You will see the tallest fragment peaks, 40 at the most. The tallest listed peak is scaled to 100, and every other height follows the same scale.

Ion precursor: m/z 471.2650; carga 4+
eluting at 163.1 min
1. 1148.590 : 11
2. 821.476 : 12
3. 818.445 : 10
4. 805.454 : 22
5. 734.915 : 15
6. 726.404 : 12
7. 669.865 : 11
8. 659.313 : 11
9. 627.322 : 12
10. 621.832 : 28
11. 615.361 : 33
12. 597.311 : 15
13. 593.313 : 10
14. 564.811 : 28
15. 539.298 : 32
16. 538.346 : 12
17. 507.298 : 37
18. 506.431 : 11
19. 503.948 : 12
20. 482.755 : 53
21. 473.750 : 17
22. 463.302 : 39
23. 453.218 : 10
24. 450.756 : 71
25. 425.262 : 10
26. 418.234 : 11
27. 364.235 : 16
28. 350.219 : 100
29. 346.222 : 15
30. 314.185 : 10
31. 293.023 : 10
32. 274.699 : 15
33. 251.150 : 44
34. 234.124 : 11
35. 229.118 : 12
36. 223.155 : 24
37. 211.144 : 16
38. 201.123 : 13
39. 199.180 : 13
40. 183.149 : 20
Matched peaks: 350.219 b_3; 364.235 int. IHI; 418.234 y_6++; 450.756 y_7-CH4SO++; 463.302 b_4; 473.750 y_7-H2O++; 482.755 y_7++; 507.298 y_8-CH4SO++; 539.298 y_8++; 615.361 y_5-CH4SO; 805.454 b_7
Sequences that fit:
1. VIHIINDIERPFM[Oxidation]IR	90%
Formula: C85H140N24O22S | Precursor error: +0.8 ppm | Bonds covered: 5 of 14 | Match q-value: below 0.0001 | Protein match: N-acetyltransferase domain-containing protein (CT1733, Q8KBQ2) | Location: 13-27 | Protein's organism: Chlorobaculum tepidum | Order taken from the database: V1-H3, I5-D7, R10-R15

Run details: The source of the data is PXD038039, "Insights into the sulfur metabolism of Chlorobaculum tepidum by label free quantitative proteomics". Sample organism: Chlorobaculum tepidum TLS. Sample details: material: whole cell lysate; time: 40 hours post incubation. Digest: trypsin. Fragmentation mode: HCD.